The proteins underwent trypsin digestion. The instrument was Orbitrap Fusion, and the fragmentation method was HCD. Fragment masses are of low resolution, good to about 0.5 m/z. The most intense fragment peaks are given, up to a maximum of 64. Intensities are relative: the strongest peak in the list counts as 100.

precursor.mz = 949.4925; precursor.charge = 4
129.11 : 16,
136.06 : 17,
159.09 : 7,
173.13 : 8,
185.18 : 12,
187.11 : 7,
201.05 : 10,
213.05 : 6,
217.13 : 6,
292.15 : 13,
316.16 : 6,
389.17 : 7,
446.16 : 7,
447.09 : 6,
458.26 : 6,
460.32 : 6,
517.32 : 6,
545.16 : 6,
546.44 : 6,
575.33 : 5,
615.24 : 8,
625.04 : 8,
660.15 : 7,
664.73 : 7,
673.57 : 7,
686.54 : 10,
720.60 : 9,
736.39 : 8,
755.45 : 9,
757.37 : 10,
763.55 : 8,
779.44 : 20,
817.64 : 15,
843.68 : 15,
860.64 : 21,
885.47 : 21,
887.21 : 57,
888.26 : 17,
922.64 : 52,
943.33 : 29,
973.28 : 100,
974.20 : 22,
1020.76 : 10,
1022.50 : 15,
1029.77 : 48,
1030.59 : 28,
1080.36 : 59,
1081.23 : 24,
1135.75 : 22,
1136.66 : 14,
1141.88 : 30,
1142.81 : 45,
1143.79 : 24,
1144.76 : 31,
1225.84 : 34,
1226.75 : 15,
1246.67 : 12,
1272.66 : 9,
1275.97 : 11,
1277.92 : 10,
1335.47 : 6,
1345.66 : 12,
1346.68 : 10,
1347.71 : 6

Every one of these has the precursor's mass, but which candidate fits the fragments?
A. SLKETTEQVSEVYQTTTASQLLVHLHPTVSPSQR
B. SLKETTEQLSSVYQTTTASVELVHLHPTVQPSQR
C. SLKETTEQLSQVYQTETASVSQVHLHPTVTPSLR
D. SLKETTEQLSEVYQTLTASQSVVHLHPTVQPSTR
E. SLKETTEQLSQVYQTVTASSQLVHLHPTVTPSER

Answer: D, SLKETTEQLSEVYQTLTASQSVVHLHPTVQPSTR.

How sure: firm
Ions assigned: 460.32 = y4, 885.47 = y8, 1022.50 = y9, 1135.75 = y10, 1272.66 = y11, 686.54 = y12++, 779.44 = y14++, 843.68 = y15++, 887.21 = y16++, 922.64 = y17++, 973.28 = y18++, 1029.77 = y19++, 1080.36 = y20++, 720.60 = y20+++, 1225.84 = y22++, 817.64 = y22+++, 201.05 = b2, 458.26 = b4, 1246.67 = b11, 1345.66 = b12, 673.57 = b12++, 1020.76 = y19-H2O++, 173.13 = a2, 136.06 = imm Y, 1136.66 = y10 M+1, 1346.68 = b12 M+1